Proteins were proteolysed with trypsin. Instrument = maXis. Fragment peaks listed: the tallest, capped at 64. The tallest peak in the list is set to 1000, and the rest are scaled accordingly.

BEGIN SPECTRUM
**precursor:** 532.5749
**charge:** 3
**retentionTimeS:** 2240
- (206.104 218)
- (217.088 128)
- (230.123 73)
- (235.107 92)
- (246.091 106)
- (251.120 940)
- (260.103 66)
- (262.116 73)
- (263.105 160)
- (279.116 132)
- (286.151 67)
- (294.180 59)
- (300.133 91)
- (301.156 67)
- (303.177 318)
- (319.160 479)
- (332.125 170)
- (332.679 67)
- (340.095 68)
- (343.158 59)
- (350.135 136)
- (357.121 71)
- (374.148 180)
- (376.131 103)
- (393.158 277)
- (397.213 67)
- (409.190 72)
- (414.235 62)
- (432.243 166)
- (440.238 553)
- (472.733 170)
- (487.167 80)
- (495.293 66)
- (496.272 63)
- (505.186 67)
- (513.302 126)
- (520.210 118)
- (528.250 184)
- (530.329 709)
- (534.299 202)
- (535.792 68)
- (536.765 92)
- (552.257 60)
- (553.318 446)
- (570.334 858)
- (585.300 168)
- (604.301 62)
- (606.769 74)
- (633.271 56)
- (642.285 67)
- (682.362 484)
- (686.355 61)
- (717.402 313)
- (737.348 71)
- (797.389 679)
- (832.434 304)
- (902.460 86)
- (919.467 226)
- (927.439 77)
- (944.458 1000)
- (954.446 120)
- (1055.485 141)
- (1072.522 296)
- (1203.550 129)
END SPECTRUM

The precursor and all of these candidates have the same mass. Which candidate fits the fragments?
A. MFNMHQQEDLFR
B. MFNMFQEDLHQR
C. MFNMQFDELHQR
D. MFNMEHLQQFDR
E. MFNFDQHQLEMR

Answer: C (MFNMQFDELHQR).

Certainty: near certain, 99%
Peak annotations: 303.18 (y2); 440.24 (y3); 553.32 (y4); 682.36 (y5); 797.39 (y6); 944.46 (y7); 472.73 (y7^2); 1072.52 (y8); 536.77 (y8^2); 1203.55 (y9); 279.12 (b2); 393.16 (b3); 286.15 (y2-NH3); 332.68 (y5-H2O^2); 927.44 (y7-NH3); 1055.49 (y8-NH3); 528.25 (y8-NH3^2); 376.13 (b3-NH3); 251.12 (a2); 235.11 (int FD-CO); 246.09 (int NM); 262.12 (int FN); 263.11 (int FD); 374.15 (int NMQ)